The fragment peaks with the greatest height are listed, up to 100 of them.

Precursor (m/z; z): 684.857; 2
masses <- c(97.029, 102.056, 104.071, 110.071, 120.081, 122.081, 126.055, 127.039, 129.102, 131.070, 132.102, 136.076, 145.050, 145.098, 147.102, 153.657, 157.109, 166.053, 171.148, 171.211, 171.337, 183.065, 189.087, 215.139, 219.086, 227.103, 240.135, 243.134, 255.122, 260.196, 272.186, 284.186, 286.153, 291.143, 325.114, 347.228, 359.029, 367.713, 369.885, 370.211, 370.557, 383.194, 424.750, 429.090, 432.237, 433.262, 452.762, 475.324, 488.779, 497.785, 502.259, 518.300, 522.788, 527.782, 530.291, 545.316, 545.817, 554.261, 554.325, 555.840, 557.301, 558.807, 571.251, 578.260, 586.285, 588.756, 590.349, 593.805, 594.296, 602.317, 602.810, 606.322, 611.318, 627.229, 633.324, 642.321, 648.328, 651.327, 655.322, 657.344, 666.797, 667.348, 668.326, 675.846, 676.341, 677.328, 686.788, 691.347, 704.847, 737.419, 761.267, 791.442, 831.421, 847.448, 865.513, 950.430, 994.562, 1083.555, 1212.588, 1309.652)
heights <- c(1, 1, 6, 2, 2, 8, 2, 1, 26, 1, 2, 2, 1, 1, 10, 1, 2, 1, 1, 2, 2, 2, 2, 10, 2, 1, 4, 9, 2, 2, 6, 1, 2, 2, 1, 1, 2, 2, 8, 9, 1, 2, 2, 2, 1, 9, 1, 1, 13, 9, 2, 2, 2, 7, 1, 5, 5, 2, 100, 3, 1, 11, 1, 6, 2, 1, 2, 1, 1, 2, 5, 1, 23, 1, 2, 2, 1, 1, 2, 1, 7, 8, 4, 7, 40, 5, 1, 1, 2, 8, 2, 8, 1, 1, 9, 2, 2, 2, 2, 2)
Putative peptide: REYELRKNNF (confidence 98%)
Mods: none; Chemical formula: C60H93N19O18; Calculated monoisotopic mass: 1367.6946 Da; Explained intensity: 16%; Cleavages seen: 6 of 9; From protein: Large ribosomal subunit protein uL5 (RPL11, P62913); Residues: 90-99; Organism: Homo sapiens; Observed mass: 1367.699 Da; Residues the ladder does not order: Y3-E4, K7-N9
Annotated peaks:
791.44,y6
1083.56,y8 +YE
1212.59,y9 +E
286.15,b2 +RE
578.26,b4 +YE
691.35,b5 +L
847.45,b6 +R
602.32,b9++ +KNN
593.81,b9-NH3++
675.85,precursor-H2O++
676.34,precursor-NH3++
102.06,imm(E)
120.08,imm(F)
136.08,imm(Y)

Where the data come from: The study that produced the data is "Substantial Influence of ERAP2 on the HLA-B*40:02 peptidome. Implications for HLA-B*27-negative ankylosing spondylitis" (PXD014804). Sampled organism(s): Homo sapiens. Sample conditions: strain: HMy2.C1R transfected with HLA-B*40:02; material: B lymphoblastoid cells; extract: HLA class I-bound peptides (W6/32 immunoaffinity, acid elution). The peptides were not produced by a protease digestion step. Instrument: Q Exactive; fragmentation: HCD.